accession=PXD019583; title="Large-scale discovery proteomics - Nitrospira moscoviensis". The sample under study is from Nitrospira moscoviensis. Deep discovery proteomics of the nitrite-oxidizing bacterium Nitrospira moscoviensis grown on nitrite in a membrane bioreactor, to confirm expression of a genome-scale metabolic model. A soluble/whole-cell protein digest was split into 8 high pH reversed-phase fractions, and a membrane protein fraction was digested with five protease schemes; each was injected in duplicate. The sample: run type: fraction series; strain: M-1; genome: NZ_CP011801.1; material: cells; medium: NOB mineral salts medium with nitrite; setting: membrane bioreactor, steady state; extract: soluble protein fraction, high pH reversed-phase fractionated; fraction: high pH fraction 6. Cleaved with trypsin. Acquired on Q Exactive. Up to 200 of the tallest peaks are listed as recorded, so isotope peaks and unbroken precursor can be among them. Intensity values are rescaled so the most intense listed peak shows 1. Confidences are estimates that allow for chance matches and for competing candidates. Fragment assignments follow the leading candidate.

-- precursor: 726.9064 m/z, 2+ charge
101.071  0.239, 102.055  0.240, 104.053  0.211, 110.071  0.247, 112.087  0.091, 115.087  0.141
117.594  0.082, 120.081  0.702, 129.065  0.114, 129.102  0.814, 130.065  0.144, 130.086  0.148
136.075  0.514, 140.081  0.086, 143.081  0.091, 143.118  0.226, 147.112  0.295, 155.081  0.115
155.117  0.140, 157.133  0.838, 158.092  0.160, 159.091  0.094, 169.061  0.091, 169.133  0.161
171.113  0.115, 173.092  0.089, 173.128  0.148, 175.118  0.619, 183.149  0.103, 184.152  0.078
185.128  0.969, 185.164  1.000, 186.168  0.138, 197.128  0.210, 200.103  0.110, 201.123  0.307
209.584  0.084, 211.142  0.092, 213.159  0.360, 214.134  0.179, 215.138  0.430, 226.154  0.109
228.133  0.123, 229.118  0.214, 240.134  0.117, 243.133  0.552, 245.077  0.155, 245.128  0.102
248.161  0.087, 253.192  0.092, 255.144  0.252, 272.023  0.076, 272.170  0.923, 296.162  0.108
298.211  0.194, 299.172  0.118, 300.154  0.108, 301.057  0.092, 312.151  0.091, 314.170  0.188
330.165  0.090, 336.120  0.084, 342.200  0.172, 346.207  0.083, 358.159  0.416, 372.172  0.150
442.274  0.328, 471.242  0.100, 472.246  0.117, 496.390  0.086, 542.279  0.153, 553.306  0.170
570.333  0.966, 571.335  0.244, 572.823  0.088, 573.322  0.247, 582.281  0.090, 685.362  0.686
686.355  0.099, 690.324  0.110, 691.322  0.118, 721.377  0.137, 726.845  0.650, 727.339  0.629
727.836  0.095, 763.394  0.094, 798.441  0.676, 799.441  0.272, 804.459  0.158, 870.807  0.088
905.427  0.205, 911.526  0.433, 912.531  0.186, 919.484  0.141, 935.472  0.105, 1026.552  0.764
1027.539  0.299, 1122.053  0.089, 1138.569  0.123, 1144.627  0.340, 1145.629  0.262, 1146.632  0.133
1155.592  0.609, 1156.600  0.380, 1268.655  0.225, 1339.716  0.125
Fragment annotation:
185.13: b2
570.33: y5
272.17: y2
157.13: a2
1026.55: y9
685.36: y6
798.44: y7
175.12: y1
1155.59: y10
911.53: y8
358.16: int(IED)
1156.60: y10 M+1
442.27: y4
799.44: y7 M+1
255.14: y2-NH3
571.34: y5 M+1
102.06: Imm-E
101.07: Imm-Q
298.21: b3
314.17: int(AIE)
912.53: y8 M+1
342.20: int(DLL)
553.31: y5-NH3
158.09: y1-NH3
542.28: b5
1339.72: y12
1138.57: y10-NH3
299.17: int(QGL)
296.16: int(AIE-H2O)
471.24: int(IEDL)
112.09: Imm-R-NH3
Candidate sequences:
#1 LAIEDLLDQGLPR [99%]
Molecular formula: C64H109N17O21
Calculated mass: 1451.7984 Da
Explained intensity: 44%
Bond coverage: 11 of 12
Order taken from the database: G10-L11